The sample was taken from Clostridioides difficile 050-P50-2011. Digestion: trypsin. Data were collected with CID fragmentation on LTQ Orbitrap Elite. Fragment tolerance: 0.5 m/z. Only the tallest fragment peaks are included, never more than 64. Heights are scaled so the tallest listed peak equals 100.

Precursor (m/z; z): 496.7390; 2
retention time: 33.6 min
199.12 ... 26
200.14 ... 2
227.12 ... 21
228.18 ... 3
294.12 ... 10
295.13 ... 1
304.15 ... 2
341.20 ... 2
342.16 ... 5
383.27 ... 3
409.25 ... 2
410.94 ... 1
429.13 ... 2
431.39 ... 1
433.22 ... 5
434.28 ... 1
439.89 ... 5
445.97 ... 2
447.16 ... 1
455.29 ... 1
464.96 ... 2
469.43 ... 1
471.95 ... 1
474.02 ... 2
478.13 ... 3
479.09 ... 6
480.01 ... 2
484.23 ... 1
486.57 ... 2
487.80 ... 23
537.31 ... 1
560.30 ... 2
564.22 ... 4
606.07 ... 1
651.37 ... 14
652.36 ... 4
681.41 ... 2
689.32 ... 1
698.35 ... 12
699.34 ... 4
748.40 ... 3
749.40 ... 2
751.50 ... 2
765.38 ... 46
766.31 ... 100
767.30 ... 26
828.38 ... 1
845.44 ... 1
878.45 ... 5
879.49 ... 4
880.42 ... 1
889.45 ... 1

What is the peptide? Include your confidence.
{"LIDSMEER": 0.99}

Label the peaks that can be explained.
a2	199.12
b2	227.12
b3	342.16
b4	429.13
y3	433.22
y3 isotope	434.28
parent-H2O 2+	487.80
b5	560.30
y4	564.22
y5	651.37
y5 isotope	652.36
y6-H2O	748.40
y6	766.31
y6 isotope	767.30

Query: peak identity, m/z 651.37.
That peak, m/z 651.37, is y5: the last 5 residues (SMEER), charge 1+.

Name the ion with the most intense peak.
Peak m/z 766.31 -> y6: the last 6 residues (DSMEER), charge 1+.

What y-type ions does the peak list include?
y3, y4, y5 and y6.